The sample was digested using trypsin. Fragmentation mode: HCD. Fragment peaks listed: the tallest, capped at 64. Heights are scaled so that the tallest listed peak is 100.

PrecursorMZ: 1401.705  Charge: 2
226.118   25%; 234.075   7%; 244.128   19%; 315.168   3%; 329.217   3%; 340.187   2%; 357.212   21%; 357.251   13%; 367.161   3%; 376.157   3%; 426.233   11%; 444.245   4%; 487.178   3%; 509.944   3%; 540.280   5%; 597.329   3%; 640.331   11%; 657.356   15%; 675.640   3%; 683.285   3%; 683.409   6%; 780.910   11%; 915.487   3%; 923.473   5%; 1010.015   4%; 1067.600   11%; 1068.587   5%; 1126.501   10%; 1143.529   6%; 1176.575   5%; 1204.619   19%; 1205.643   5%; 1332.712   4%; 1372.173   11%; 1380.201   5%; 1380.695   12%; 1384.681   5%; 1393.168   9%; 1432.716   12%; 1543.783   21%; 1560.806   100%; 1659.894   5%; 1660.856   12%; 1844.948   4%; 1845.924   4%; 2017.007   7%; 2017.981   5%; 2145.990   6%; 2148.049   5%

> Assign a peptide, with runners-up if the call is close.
{"[+43.0058]-SLLSNVEGDNAVPMQHNNRPTQPLK": "high, 99%"}

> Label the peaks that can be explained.
226.118 → b2-H2O
244.128 → b2
315.168 → internal LSN
329.217 → a3
357.212 → b3
357.251 → y3
426.233 → b4-H2O
444.245 → b4
540.280 → b5-H2O
640.331 → b6-NH3
657.356 → b6
683.409 → y6
780.910 → y13^2
1067.600 → y9
1126.501 → b11-NH3
1143.529 → b11
1332.712 → y11
1393.168 → prec-NH3^2
1543.783 → y13-NH3
1560.806 → y13
1659.894 → y14
1844.948 → y16
2017.007 → y18

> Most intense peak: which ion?
The peak at m/z 1560.806 comes from y13, that is, the last 13 residues (PMQHNNRPTQPLK), charge 1+.

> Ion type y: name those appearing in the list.
y3, y6, y9, y11, y13, y14, y16 and y18.

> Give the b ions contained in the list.
b2, b3, b4, b6 and b11.

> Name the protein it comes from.
Carbonic anhydrase 1 (CA1, P00915), residues 229 to 253.